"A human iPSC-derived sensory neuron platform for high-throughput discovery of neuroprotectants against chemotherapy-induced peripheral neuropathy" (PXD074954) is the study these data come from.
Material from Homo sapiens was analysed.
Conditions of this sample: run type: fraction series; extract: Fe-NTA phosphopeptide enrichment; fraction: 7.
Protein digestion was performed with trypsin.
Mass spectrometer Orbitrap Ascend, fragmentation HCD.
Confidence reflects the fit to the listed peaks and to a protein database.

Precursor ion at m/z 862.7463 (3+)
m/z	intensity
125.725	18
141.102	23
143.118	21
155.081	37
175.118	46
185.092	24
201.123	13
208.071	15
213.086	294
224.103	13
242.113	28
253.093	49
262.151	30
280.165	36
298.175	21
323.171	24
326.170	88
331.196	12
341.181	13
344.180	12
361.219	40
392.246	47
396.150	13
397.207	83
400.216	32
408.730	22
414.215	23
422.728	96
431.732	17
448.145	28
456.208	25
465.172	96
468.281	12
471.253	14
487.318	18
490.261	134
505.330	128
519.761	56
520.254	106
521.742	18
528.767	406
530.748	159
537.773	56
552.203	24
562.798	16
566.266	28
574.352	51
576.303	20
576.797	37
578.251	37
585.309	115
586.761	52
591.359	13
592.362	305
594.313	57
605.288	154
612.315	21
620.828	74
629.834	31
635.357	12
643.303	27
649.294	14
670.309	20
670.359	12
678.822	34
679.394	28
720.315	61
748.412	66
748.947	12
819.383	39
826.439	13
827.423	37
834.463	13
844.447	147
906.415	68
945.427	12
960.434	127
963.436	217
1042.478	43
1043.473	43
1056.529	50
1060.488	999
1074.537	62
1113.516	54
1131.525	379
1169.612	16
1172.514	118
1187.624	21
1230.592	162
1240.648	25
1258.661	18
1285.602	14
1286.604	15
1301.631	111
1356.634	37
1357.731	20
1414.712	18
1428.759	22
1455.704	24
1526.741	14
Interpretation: [TMTpro]-SISSS[Phospho]NPDLAVAPGSVDDEVSR
Certainty: 80%
Runners-up: [TMTpro]-SISS[Phospho]SNPDLAVAPGSVDDEVSR 15%
Localization is not certain.
Taxon: Homo sapiens
Fragment matches, taking the likeliest candidate: 155.081 = internal PG, 175.118 = y1, 185.092 = internal PD-CO, 201.123 = internal IS, 213.086 = internal PD, 224.103 = internal PGS-H2O, 242.113 = internal PGS, 262.151 = y2, 326.170 = internal PDL, 341.181 = internal PGSV, 361.219 = y3, 392.246 = b1, 397.207 = internal PDLA, 456.208 = internal PGSVD, 487.318 = b2-H2O, 490.261 = y4, 505.330 = b2, 521.742 = y10-H2O 2+, 530.748 = y10 2+, 566.266 = y11 2+, 574.352 = b3-H2O, 592.362 = b3, 605.288 = y5, 679.394 = b4, 720.315 = y6, 748.412 = b5-H3PO4, 819.383 = y7, 906.415 = y8, 945.427 = y9-H2O, 960.434 = b6, 963.436 = y9, 1042.478 = y10-H2O, 1043.473 = y10-H2O iso1, 1060.488 = y10, 1074.537 = b8-H3PO4, 1113.516 = y11-H2O, 1131.525 = y11, 1172.514 = b8, 1187.624 = b9-H3PO4, 1230.592 = y12, 1258.661 = b10-H3PO4, 1285.602 = b9, 1286.604 = b9 iso1, 1301.631 = y13, 1356.634 = b10, 1357.731 = b11-H3PO4, 1414.712 = y14, 1428.759 = b12-H3PO4, 1455.704 = b11, 1526.741 = b12